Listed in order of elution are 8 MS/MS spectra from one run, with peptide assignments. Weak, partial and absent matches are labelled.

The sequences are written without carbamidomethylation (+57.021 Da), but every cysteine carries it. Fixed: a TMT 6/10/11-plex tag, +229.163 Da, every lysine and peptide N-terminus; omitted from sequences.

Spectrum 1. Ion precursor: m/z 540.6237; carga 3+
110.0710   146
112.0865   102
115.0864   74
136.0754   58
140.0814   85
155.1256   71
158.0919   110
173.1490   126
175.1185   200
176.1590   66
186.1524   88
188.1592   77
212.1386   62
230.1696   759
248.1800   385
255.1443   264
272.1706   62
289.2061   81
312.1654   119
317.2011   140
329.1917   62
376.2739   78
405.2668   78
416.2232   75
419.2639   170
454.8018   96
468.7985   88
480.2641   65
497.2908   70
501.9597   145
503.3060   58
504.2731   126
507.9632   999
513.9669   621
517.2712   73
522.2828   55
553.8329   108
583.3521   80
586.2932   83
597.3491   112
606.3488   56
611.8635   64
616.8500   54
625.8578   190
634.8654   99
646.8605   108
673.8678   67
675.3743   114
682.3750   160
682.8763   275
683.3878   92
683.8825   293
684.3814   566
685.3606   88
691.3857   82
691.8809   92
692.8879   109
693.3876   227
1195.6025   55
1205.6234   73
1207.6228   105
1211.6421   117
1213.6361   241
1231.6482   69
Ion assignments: 175.12 [y1 +R], 272.17 [y2 +P], 329.19 [y3 +G], 416.22 [y4 +S], 517.27 [y5 +T], 317.20 [b1 +S], 480.26 [b2 +Y], 419.26 [b3++ +K], 468.80 [b4++ +V], 158.09 [y1-NH3], 255.14 [y2-NH3], 312.17 [y3-NH3], 586.29 [y6-H3PO4], 685.36 [y7-H3PO4], 503.31 [b5-H3PO4++], 553.83 [b6-H3PO4++], 597.35 [b7-H3PO4++], 625.86 [b8-H3PO4++], 289.21 [a1], 507.96 [precursor-H3PO4+++], 112.09 [R-NH3 immonium], 136.08 [Y immonium], 230.17 [tag ion]
Plausible peptides:
  SYKVS(ph)TSGPR (confidence 98%)
Monoisotopic mass: 1618.8486 Da
Observed mass: 1618.849 Da

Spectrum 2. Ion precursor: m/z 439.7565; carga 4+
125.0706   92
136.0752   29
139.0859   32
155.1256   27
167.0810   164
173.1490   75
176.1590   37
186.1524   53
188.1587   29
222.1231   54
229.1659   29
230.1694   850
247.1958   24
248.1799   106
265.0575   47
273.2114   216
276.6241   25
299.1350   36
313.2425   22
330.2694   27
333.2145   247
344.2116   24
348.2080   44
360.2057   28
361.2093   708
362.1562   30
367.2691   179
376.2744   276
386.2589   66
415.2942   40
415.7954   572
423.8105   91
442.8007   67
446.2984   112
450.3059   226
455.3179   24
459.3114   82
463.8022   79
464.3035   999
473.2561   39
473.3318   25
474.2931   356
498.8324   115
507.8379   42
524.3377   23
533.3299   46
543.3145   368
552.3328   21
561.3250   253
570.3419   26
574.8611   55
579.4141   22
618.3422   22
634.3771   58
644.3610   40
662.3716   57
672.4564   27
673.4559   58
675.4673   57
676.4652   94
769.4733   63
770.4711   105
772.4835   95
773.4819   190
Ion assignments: 376.27 [y1 +K], 367.27 [y2++ +K], 415.80 [y3++ +P], 361.21 [b1 +M], 474.29 [b2 +I], 561.33 [b3 +S], 662.37 [b4 +T], 450.31 [y4-H3PO4++], 498.83 [y5-H3PO4++], 543.31 [b3-H2O], 644.36 [b4-H2O], 333.21 [a1], 446.30 [a2], 533.33 [a3], 634.38 [a4], 265.06 [int PS(ph)], 455.32 [int PK], 230.17 [tag ion]
Plausible peptides:
  MISTPS(ph)PKK (confidence 95%)
Monoisotopic mass: 1754.9974 Da
Observed mass: 1754.997 Da

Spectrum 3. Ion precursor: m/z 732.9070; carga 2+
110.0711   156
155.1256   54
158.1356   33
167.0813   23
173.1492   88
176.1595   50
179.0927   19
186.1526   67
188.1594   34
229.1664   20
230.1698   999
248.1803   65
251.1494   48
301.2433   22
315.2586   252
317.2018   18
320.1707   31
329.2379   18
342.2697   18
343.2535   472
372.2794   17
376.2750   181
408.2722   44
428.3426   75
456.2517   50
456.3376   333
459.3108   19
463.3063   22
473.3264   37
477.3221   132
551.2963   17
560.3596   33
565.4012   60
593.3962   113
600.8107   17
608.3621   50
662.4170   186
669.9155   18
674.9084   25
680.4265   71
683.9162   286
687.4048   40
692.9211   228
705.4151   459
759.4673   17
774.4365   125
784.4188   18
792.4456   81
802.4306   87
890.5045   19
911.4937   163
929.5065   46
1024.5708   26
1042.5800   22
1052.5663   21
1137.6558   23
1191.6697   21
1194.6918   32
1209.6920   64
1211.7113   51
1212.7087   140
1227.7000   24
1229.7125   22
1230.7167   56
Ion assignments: 376.28 [y1 +K], 477.32 [y2 +T], 608.36 [y3 +M], 705.42 [y4 +P], 343.25 [b1 +L], 456.34 [b2 +L], 593.40 [b3 +H], 459.31 [y2-H2O], 687.40 [y4-H2O], 774.44 [y5-H3PO4], 911.49 [y6-H3PO4], 456.25 [y6-H3PO4++], 1024.57 [y7-H3PO4], 662.42 [b4-H3PO4], 759.47 [b5-H3PO4], 890.50 [b6-H3PO4], 315.26 [a1], 428.34 [a2], 565.40 [a3], 683.92 [precursor-H3PO4++], 251.15 [int LH], 110.07 [H immonium], 230.17 [tag ion]
Plausible peptides:
  LLHS(ph)PMTK (confidence 99%)
Monoisotopic mass: 1463.7977 Da
Observed mass: 1463.799 Da

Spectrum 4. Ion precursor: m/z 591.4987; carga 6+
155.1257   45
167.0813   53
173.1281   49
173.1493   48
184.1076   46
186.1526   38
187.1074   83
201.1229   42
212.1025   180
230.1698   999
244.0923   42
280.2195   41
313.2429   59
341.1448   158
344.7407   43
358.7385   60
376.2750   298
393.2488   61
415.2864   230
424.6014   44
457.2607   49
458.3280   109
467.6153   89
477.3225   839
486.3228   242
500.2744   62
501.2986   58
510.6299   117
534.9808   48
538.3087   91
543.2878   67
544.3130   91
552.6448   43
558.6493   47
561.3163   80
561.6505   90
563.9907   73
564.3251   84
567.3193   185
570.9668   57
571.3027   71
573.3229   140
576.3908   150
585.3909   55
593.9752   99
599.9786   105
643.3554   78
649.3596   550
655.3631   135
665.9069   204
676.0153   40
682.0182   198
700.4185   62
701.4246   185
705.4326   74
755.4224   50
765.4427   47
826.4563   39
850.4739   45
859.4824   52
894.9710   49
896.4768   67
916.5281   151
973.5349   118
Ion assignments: 376.28 [y1 +K], 477.32 [y2 +T], 576.39 [y3 +V], 705.43 [y4 +E], 916.53 [y6 +PN], 665.91 [y8++ +GK], 701.42 [y9++ +A], 358.74 [b2++ +KE], 457.26 [b5+++ +S(ph)KE], 500.27 [b6+++ +E], 543.29 [b7+++ +E], 682.02 [b11+++], 393.25 [b3-H3PO4++], 765.44 [b7-H3PO4++], 859.48 [b9-H3PO4++], 973.53 [b11-H3PO4++], 341.14 [int PNE], 486.32 [int AGK], 585.39 [int VAGK], 230.17 [tag ion]
Plausible peptides:
  KES(ph)KEEETSIDVAGKPNEVTK (confidence 90%)
  KESKEEETS(ph)IDVAGKPNEVTK (confidence 5%)
Monoisotopic mass: 3542.9459 Da
Observed mass: 3542.949 Da

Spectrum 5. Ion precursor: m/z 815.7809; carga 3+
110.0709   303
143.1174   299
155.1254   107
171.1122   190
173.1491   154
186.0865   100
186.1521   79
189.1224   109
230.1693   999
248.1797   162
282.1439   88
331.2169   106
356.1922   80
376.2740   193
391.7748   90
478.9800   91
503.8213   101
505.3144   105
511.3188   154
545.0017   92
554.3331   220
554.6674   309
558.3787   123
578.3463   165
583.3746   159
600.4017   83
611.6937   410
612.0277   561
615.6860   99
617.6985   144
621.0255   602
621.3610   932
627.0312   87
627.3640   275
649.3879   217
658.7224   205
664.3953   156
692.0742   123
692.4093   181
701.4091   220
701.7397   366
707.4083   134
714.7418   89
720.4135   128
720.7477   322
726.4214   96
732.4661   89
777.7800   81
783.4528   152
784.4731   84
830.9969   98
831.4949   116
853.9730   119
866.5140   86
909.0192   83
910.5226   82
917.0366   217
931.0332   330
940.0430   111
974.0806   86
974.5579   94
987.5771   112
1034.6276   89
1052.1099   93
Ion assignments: 189.12 [y2 +LG], 331.22 [b1 +T], 600.40 [b3 +LR], 1034.63 [b7], 171.11 [y2-H2O], 356.19 [y4-H2O], 583.37 [b3-NH3], 831.00 [b11-H3PO4++], 866.51 [b12-H3PO4++], 931.03 [b13-H3PO4++], 987.58 [b14-H3PO4++], 110.07 [H immonium], 230.17 [tag ion], 831.49 [b11-H3PO4++ M+1]
Plausible peptides:
  TLRPLSHAKS(ph)EAELQGLG (confidence 70%)
  TLRPLS(ph)HAKSEAELQGLG (confidence 20%)
Observed mass: 2444.321 Da

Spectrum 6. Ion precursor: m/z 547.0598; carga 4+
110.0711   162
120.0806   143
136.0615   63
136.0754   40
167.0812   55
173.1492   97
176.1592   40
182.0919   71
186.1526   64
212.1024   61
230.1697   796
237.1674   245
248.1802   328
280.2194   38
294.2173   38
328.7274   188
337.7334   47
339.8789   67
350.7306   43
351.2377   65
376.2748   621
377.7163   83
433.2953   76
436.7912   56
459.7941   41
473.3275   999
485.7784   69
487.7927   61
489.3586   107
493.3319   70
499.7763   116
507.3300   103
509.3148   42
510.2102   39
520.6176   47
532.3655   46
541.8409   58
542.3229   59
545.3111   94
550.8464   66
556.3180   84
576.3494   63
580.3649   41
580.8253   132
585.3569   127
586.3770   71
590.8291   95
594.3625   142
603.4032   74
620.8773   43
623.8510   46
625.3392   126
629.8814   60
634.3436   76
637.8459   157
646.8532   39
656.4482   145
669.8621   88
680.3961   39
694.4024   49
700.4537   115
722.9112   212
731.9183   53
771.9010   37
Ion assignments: 376.27 [y1 +K], 473.33 [y2 +P], 237.17 [y2++], 700.45 [y5 +GAV], 350.73 [y5++], 294.22 [b1++ +K], 377.72 [b2++ +S(ph)], 499.78 [b4++ +PF], 556.32 [b5++ +L], 771.90 [b10++], 656.45 [b2-H3PO4], 328.73 [b2-H3PO4++], 507.33 [b5-H3PO4++], 550.85 [b6-H3PO4++], 590.83 [b6-H2O++], 594.36 [b7-H3PO4++], 634.34 [b7-H2O++], 629.88 [b8-H3PO4++], 669.86 [b8-H2O++], 694.40 [b9-H3PO4++], 722.91 [b10-H3PO4++], 120.08 [F immonium], 230.17 [tag ion]
Plausible peptides:
  KS(ph)PFLSSAEGAVPK (confidence 99%)
Monoisotopic mass: 2184.2164 Da
Observed mass: 2184.210 Da

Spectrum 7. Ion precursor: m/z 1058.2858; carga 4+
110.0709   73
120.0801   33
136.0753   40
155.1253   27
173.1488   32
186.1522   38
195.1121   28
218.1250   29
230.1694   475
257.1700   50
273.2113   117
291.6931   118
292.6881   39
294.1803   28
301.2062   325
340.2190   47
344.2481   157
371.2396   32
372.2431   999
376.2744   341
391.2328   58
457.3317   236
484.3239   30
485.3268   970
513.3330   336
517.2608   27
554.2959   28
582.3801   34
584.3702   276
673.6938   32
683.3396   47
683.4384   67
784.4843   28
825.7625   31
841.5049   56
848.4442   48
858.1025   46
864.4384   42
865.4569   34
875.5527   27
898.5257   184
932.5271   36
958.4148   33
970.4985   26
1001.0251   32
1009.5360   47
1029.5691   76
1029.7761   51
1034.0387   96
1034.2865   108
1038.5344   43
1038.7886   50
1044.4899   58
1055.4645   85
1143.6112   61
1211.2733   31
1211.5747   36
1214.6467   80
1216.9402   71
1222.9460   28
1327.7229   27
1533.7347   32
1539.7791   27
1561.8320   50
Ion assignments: 376.27 [y1 +K], 513.33 [y2 +H], 257.17 [y2++], 584.37 [y3 +A], 292.69 [y3++], 683.44 [y4 +V], 784.48 [y5 +T], 841.50 [y6 +G], 898.53 [y7 +G], 1029.57 [y8 +M], 1143.61 [y9 +N], 1214.65 [y10 +A], 1327.72 [y11 +L], 1561.83 [y13 +SF], 301.21 [b1 +A], 372.24 [b2 +A], 485.33 [b3 +I], 582.38 [b4 +P], 875.55 [b7 +PPV], 1539.78 [b12], 848.44 [b13++ +R], 273.21 [a1], 344.25 [a2], 457.33 [a3], 195.11 [int PP], 294.18 [int PPV], 391.23 [int PPPV], 554.30 [int PPPVY], 683.34 [int PPPVYE], 110.07 [H immonium], 120.08 [F immonium], 136.08 [Y immonium], 230.17 [tag ion]
Plausible peptides:
  AAIPPPVYEEQDRPRS(ph)PTGPSNSFLANMGGTVAHK (confidence 85%)
  AAIPPPVYEEQDRPRSPTGPS(ph)NSFLANMGGTVAHK (confidence 5%)
Monoisotopic mass: 4229.1135 Da
Observed mass: 4229.114 Da

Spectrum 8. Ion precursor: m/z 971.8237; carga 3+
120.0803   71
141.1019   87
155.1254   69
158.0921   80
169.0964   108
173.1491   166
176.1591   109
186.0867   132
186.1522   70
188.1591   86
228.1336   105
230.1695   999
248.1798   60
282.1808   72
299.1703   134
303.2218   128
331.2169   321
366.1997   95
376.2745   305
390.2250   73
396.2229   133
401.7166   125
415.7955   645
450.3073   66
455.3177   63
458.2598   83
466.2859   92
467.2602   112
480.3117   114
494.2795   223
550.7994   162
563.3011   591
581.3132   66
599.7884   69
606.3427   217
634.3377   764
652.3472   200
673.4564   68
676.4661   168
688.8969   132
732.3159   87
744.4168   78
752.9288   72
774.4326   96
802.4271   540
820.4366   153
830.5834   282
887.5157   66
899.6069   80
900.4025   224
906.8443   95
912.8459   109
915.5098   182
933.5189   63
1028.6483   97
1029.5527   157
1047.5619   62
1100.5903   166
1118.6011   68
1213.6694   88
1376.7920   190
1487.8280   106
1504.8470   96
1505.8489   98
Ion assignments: 376.27 [y1 +K], 830.58 [y3 +PK], 415.80 [y3++], 331.22 [b1 +T], 494.28 [b2 +Y], 732.32 [b4 +S(ph)A], 900.40 [b6 +PA], 899.61 [y4-H3PO4], 450.31 [y4-H3PO4++], 1028.65 [y5-H3PO4], 1376.79 [y9-H3PO4], 688.90 [y9-H3PO4++], 1504.85 [y10-H3PO4], 752.93 [y10-H3PO4++], 563.30 [b3-H3PO4], 634.34 [b4-H3PO4], 802.43 [b6-H3PO4], 915.51 [b7-H3PO4], 1029.55 [b8-H3PO4], 1100.59 [b9-H3PO4], 1213.67 [b10-H3PO4], 303.22 [a1], 466.29 [a2], 141.10 [int AP-CO], 158.09 [int NA-CO], 169.10 [int AP], 186.09 [int NA], 228.13 [int IN], 282.18 [int PAI], 299.17 [int AIN], 396.22 [int PAIN], 455.32 [int PK], 467.26 [int PAINA], 120.08 [F immonium], 230.17 [tag ion], 1505.85 [y10-H3PO4 M+1]
Plausible peptides:
  TYS(ph)APAINAIQGGSFES(ph)PKK (confidence 90%)
Monoisotopic mass: 2912.4695 Da
Observed mass: 2912.449 Da

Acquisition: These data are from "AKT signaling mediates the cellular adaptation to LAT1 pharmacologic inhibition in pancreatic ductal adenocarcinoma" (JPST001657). Organism(s): Homo sapiens. Proteolysis: trypsin. Instrument for these spectra: Q Exactive.